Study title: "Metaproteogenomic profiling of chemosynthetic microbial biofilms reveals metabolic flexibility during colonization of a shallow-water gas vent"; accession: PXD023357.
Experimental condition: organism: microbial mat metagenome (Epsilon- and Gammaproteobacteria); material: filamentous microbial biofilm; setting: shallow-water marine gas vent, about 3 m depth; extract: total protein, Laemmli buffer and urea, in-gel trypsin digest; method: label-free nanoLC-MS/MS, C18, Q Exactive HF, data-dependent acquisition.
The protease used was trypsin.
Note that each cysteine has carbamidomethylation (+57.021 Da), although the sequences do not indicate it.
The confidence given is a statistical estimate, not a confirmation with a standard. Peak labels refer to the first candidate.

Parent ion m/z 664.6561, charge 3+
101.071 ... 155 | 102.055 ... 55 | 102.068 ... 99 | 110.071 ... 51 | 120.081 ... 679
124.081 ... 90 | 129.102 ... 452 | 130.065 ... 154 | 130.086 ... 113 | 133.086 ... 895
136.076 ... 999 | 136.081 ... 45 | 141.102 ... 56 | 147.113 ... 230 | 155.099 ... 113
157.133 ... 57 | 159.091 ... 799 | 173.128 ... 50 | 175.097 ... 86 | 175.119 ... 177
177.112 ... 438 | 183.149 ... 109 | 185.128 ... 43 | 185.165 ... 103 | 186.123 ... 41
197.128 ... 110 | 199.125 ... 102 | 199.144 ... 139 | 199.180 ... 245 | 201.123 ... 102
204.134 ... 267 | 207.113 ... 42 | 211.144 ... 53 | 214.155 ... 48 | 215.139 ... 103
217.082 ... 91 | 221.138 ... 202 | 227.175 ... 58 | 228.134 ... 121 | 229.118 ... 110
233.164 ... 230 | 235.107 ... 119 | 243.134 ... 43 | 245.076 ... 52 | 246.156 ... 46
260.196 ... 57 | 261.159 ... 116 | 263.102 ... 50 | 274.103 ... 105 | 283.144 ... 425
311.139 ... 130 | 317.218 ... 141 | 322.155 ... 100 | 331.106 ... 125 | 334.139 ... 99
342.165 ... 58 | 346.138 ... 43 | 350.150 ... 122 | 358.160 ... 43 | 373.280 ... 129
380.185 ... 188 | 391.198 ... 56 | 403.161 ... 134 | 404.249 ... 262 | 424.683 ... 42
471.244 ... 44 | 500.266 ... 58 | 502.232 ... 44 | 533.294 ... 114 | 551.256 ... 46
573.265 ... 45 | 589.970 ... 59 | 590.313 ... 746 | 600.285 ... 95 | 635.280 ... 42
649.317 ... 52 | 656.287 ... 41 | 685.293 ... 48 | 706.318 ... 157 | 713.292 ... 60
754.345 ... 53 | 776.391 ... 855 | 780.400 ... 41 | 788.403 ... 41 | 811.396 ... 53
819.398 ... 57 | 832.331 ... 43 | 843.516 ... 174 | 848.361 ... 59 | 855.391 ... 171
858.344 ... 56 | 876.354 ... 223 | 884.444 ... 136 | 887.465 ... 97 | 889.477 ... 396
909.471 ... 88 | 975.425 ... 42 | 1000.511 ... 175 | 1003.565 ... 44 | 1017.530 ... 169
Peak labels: 147.113 y(1) +K, 204.134 y(2) +G, 317.218 y(3) +L, 404.249 y(4) +S, 533.294 y(5) +E, 590.313 y(6) +G, 776.391 y(7) +W, 889.477 y(8) +L, 1017.530 y(9) +Q, 311.139 b(2) +YF, 713.292 b(5) +SEW, 876.354 b(6) +Y, 975.425 b(7) +V, 129.102 y(1)-H2O, 130.086 y(1)-NH3, 186.123 y(2)-H2O, 380.185 y(7)-NH3(2+), 1000.511 y(9)-NH3, 500.266 y(9)-H2O(2+), 858.344 b(6)-H2O, 283.144 a(2), 685.293 a(5), 848.361 a(6), 173.128 int(SL-CO), 201.123 int(SL), 207.113 int(FS-CO), 217.082 int(SE), 228.134 int(VQ), 235.107 int(FS), 274.103 int(GES), 322.155 int(WY-CO), 350.150 int(WY), 391.198 int(YVQ), 403.161 int(SEW), 101.071 immonium Q, 102.055 immonium E, 120.081 immonium F, 136.076 immonium Y, 159.091 immonium W
Best match: YFSEWYVQLWGESLGK
Estimated confidence: 0.99
Chemical formula: C97H130N20O26 | Monoisotopic mass: 1990.9465 Da | Backbone bonds with an ion: 12 of 15 | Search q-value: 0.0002 | Residues whose order the peaks leave open: Y1-F2, S3-W5